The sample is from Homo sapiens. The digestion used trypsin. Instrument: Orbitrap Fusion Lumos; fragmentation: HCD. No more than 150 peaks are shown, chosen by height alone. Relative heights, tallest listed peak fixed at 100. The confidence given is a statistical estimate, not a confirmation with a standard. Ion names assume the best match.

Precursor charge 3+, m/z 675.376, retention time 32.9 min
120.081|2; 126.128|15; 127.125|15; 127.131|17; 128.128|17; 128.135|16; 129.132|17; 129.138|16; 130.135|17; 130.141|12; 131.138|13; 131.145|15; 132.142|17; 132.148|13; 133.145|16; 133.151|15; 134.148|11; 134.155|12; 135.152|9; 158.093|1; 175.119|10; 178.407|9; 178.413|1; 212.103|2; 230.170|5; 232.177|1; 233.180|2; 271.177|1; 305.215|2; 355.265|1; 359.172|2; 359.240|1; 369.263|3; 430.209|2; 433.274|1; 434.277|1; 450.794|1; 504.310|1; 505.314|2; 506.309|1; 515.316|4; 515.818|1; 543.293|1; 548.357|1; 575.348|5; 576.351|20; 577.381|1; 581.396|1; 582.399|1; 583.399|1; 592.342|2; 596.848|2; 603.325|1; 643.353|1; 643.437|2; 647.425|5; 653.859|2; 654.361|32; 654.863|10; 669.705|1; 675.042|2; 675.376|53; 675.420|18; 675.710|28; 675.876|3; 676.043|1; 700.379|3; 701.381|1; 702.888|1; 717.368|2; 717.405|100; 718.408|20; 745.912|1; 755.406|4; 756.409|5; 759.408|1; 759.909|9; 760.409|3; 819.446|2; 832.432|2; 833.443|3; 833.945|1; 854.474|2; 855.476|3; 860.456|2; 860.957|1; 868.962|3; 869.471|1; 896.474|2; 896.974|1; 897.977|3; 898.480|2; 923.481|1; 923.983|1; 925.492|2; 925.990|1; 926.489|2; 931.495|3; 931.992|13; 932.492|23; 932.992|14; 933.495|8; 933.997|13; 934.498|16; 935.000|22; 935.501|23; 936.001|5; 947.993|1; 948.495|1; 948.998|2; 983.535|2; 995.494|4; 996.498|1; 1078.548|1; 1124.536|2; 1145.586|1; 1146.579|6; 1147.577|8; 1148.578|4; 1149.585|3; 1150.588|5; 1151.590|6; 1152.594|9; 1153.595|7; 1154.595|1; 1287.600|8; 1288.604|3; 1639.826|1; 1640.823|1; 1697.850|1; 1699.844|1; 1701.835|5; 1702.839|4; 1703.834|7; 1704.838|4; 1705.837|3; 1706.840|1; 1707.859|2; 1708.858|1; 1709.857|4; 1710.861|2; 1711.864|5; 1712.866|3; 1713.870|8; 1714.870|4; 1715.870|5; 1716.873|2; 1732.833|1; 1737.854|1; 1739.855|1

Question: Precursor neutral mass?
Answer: Using (m/z − 1.00728) × 3, the mass is 2023.106 Da.

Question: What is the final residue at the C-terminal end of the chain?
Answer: R (arginine).

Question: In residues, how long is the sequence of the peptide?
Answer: 11 amino acid residues.

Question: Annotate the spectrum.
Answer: 175.119 = y1 | 359.240 = y3 | 506.309 = y4 | 717.405 = y6 | 832.432 = y7 | 995.494 = y8 | 1124.536 = y9 | 1287.600 = y10 | 369.263 = b1^2+ | 450.794 = b2^2+ | 515.316 = b3^2+ | 596.848 = b4^2+ | 654.361 = b5^2+ | 702.888 = b6^2+ | 759.909 = b7^2+ | 833.443 = b8^2+ | 868.962 = b9^2+ | 158.093 = y1-NH3 | 271.177 = y2-NH3 | 603.325 = y5-NH3 | 700.379 = y6-NH3 | 860.456 = b9-NH3^2+ | 675.376 = prec^3+ | 212.103 = internal-PN | 359.172 = internal-PNF | 430.209 = internal-PNFA | 543.293 = internal-PNFAI | 120.081 = imm. F | 305.215 = intact tag | 126.128 = reporter | 127.125 = reporter | 127.131 = reporter | 128.128 = reporter | 128.135 = reporter | 129.132 = reporter | 129.138 = reporter | 130.135 = reporter | 130.141 = reporter | 131.138 = reporter | 131.145 = reporter | 132.142 = reporter | 132.148 = reporter | 133.145 = reporter | 133.151 = reporter | 134.148 = reporter | 134.155 = reporter | 135.152 = reporter | 515.818 = b3^2+ 13C | 654.863 = b5^2+ 13C | 675.710 = prec^3+ 13C | 676.043 = prec^3+ 13C2 | 701.381 = y6-NH3 13C | 718.408 = y6 13C | 760.409 = b7^2+ 13C | 833.945 = b8^2+ 13C | 860.957 = b9-NH3^2+ 13C | 869.471 = b9^2+ 13C | 996.498 = y8 13C | 1288.604 = y10 13C

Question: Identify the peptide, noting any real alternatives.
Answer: (tmtpro)-K(tmtpro)YEYDPNFAIR
Probability: 0.99

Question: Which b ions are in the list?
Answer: b1, b2, b3, b4, b5, b6, b7, b8 and b9.